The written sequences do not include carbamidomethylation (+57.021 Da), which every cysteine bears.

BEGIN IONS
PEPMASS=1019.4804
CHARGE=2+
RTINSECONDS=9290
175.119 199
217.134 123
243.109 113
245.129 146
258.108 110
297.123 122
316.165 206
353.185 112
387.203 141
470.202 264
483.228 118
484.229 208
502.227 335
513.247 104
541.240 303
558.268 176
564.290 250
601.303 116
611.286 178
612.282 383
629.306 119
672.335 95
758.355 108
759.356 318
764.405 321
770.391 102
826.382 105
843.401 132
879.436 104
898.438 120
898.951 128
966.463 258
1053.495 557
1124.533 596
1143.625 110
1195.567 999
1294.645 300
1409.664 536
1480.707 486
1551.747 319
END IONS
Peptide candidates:
#1 AGNPFAADVAASSDSLGGQFR, probability 99%
Bonds covered: 13 of 20
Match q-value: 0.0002
Neutral mass: 2036.946 Da
Residues the ladder does not order: A1-N3, P4-F5, S15-L16, G17-F20
Assigned peaks: 175.119 -> y1 | 564.290 -> y5 | 764.405 -> y7 | 879.436 -> y8 | 966.463 -> y9 | 1053.495 -> y10 | 1124.533 -> y11 | 1195.567 -> y12 | 1294.645 -> y13 | 1409.664 -> y14 | 1480.707 -> y15 | 1551.747 -> y16 | 898.438 -> y18^2 | 243.109 -> b3 | 558.268 -> b6 | 629.306 -> b7 | 843.401 -> b9 | 470.202 -> b5-17 | 541.240 -> b6-17 | 611.286 -> b7-18 | 612.282 -> b7-17 | 826.382 -> b9-17 | 217.134 -> int PF-28 | 245.129 -> int PF | 258.108 -> int AAD | 316.165 -> int PFA | 387.203 -> int PFAA | 502.227 -> int PFAAD | 601.303 -> int PFAADV

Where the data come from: Source organism: Phormidium sp. OSCR. Digestion: trypsin. Fragmentation: HCD; instrument: Q Exactive.